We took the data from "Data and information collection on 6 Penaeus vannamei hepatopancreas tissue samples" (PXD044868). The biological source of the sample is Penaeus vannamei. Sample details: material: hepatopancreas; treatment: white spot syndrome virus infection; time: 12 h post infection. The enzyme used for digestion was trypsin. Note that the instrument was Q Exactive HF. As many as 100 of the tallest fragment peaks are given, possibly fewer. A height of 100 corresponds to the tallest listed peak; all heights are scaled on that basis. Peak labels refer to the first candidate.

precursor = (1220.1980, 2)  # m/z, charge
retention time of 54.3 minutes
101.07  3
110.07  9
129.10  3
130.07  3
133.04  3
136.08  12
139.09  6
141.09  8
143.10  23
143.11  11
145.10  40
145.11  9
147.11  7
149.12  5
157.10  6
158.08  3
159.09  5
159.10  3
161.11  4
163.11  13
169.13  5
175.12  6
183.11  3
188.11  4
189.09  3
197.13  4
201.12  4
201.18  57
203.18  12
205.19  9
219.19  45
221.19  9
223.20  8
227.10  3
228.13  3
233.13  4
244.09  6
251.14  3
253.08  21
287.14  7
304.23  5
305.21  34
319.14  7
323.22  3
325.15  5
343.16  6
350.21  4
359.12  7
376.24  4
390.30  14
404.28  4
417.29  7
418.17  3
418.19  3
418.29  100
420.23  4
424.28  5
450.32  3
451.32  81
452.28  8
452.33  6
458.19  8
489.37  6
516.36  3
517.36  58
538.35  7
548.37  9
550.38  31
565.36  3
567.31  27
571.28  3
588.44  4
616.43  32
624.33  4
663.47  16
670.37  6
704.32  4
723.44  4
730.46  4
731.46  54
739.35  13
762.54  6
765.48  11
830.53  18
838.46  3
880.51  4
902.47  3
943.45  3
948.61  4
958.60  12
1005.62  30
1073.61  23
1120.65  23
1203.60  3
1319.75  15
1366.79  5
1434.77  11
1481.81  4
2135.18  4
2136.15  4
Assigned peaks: 451.32 y1 +K(itraq8), 550.38 y2 +V, 663.47 y3 +I, 762.54 y4 +V, 948.61 y6 +GE, 1005.62 y7 +G, 1120.65 y8 +N(deam), 1366.79 y10 +FV, 1481.81 y11 +D, 418.29 b1 +(itraq8)-I, 517.36 b2 +V, 616.43 b3 +V, 731.46 b4 +D, 830.53 b5 +V, 958.60 b6 +Q, 1073.61 b7 +D, 1319.75 b9 +FV, 1434.77 b10 +N(deam), 390.30 a1, 489.37 a2, 588.44 a3, 228.13 int VQ, 244.09 int QD, 343.16 int DVQ, 359.12 int N(deam)GGE, 458.19 int DVQD, 101.07 immonium Q
Best candidate: (itraq8)-IVVDVQDFVN(deam)GGEVIVK(itraq8)
Confidence: 0.99
PTMs: an iTRAQ 8-plex tag on the N-terminus, deamidation on N10 and an iTRAQ 8-plex tag on K17
Molecular formula: C97[13C]14H183N25[15N]2O33
Calculated mass: 2438.3882 Da
Precursor mass error: -2.8 ppm
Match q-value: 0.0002
Precursor neutral mass: 2438.381 Da
Order not shown by the fragments: F8-V9, G12-E13